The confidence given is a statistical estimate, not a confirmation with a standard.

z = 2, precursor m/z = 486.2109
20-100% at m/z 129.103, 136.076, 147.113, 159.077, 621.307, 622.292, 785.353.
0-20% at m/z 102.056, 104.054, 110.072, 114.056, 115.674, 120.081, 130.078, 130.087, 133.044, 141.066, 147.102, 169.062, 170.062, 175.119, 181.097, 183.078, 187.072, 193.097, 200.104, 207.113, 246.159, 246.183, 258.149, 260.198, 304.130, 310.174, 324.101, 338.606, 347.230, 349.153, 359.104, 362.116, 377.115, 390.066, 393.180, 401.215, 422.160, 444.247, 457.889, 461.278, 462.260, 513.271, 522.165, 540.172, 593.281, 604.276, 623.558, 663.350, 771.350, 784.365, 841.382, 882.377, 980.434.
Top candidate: DAYC[+57.0215]SEVK, probability 45% / EGYC[+57.0215]N[+0.9840]SLK, probability 35%
The evidence is split between these peptides.
Neutral mass: 970.407 Da
Assigned peaks, assuming the first:
* 147.113 = y1
* 246.183 = y2
* 462.260 = y4
* 622.292 = y5
* 785.353 = y6
* 393.180 = y6^2+
* 187.072 = b2
* 129.103 = y1-18
* 130.087 = y1-17
* 444.247 = y4-18
* 604.276 = y5-18
* 169.062 = b2-18
* 159.077 = a2
* 324.101 = internal-YC[+57.0215]
* 359.104 = internal-C[+57.0215]SE-18
* 377.115 = internal-C[+57.0215]SE
* 102.056 = immonium E
* 133.044 = immonium C(cam)
* 136.076 = immonium Y

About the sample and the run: The biological material was derived from Homo sapiens. Digestion: trypsin. The data were collected using HCD fragmentation.